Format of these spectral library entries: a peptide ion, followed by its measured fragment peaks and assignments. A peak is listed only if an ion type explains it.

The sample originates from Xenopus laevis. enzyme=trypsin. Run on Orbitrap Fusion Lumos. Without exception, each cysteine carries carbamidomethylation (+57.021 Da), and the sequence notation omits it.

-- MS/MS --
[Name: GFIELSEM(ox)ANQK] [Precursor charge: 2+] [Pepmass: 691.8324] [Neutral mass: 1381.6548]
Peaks
102.05  20.2 E immonium
120.08  35.4 F immonium
129.10  30.4 y1-H2O
130.09  13.5 y1-NH3
147.11  34.0 y1
177.10  79.1 a2
205.10  100.0 b2
258.14  13.7 y2-NH3
275.17  10.4 y2
318.18  49.1 b3
330.17  12.8 internal ELS
372.19  15.4 y3-NH3
389.22  22.5 y3
419.23  19.5 a4
447.22  26.5 b4
460.25  14.1 y4
607.29  9.7 y5
736.33  16.8 y6
759.36  19.2 y7-CH4SO
823.36  39.4 y7
872.45  12.8 y8-CH4SO
936.45  29.0 y8
1001.49  12.2 y9-CH4SO
1065.49  18.4 y9
Assignment confidence: very high